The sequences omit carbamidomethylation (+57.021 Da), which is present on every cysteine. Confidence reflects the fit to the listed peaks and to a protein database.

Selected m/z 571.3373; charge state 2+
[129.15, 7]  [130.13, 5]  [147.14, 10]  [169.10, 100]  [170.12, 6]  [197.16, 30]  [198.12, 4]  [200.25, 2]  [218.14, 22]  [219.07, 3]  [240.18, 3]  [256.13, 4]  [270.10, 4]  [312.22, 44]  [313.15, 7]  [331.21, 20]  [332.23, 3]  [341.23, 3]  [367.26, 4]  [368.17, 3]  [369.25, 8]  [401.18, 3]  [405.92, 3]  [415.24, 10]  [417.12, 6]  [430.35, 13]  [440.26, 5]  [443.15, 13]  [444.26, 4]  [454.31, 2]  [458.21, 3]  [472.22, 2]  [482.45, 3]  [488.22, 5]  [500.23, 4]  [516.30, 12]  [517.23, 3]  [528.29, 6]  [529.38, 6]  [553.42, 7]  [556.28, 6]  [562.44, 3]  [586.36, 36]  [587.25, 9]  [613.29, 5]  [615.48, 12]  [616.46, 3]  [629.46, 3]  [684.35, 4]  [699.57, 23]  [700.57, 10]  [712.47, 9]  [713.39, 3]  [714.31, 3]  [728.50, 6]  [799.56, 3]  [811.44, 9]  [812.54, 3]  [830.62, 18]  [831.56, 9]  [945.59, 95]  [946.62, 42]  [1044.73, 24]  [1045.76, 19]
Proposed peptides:
- PVDMLGVVLAK: secure
PTMs: none | Monoisotopic mass: 1140.6577 Da | Species: Homo sapiens | Measured neutral mass: 1140.660 Da | Specificity: one end was not made by the enzyme | Order not fixed by the main ion series: none
Assigned peaks:
* 129.15 = y1-H2O
* 147.14 = y1
* 169.10 = a2
* 197.16 = b2
* 200.25 = y2-H2O
* 218.14 = y2
* 312.22 = b3
* 331.21 = y3
* 415.24 = a4
* 430.35 = y4
* 443.15 = b4
* 444.26 = b4 iso1
* 528.29 = a5
* 556.28 = b5
* 562.44 = precursor-H2O 2+
* 586.36 = y6
* 587.25 = y6 iso1
* 613.29 = b6
* 699.57 = y7
* 700.57 = y7 iso1
* 712.47 = b7
* 713.39 = b7 iso1
* 811.44 = b8
* 830.62 = y8
* 831.56 = y8 iso1
* 945.59 = y9
* 946.62 = y9 iso1
* 1044.73 = y10
* 1045.76 = y10 iso1

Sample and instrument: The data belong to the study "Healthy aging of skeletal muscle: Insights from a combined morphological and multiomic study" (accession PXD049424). The sample material stems from Homo sapiens. Recorded for this sample: material: skeletal muscle biopsy; clinical group: healthy (no neuromuscular disorder); extract: whole tissue protein lysate, tryptic digest. Proteolysis was carried out with trypsin. The mass spectrometer used was Orbitrap Fusion Lumos, with HCD as the fragmentation method. Low-resolution MS/MS; allow 0.5 m/z on fragment masses.